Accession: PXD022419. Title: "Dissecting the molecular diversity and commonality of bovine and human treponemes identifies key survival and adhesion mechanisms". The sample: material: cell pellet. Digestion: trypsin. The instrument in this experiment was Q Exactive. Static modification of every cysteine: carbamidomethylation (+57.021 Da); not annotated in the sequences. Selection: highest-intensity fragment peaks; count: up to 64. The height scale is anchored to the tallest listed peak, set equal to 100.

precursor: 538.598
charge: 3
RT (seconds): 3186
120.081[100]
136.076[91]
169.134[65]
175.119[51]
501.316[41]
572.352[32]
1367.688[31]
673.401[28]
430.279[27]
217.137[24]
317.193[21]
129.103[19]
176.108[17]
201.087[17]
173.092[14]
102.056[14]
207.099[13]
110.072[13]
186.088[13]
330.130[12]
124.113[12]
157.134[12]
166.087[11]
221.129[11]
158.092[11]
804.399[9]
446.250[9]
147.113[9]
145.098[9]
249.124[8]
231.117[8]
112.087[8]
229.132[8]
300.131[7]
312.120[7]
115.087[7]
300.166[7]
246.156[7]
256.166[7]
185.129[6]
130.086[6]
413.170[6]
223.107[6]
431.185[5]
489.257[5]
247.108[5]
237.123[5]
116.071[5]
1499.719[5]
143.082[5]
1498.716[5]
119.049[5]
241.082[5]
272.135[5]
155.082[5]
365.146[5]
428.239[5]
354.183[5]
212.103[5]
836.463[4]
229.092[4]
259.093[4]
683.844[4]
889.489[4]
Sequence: FTEAEEAYTAALAAR (prob. 99%)
PTMs: none; Theoretical neutral mass: 1612.7733 Da; Matched intensity: 62%; Cleavages seen: 9 of 14; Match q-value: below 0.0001; From protein: Tetratricopeptide repeat protein (HMPREF9195_01051, A0AA87NSB0); Residues: 114-128; Residues whose order the peaks leave open: F1-T2, E3-A7
Peak labels: y1 175.119; y2 246.156; y3 317.193; y4 430.279; y5 501.316; y6 572.352; y7 673.401; y8 836.463; b2 249.124; y1-NH3 158.092; y2-NH3 229.132; y3-NH3 300.166; y9-H2O 889.489; a2 221.129; int(AA-CO) 115.087; int(AA) 143.082; int(TA-CO) 145.098; int(TA-H2O) 155.082; int(AL-CO) 157.134; int(TA) 173.092; int(AL) 185.129; int(EA) 201.087; int(EE-H2O) 241.082; int(AAL) 256.166; int(EE) 259.093; int(EAE-H2O) 312.120; int(EAE) 330.130; imm. E 102.056; imm. R-NH3 112.087; imm. F 120.081; imm. Y 136.076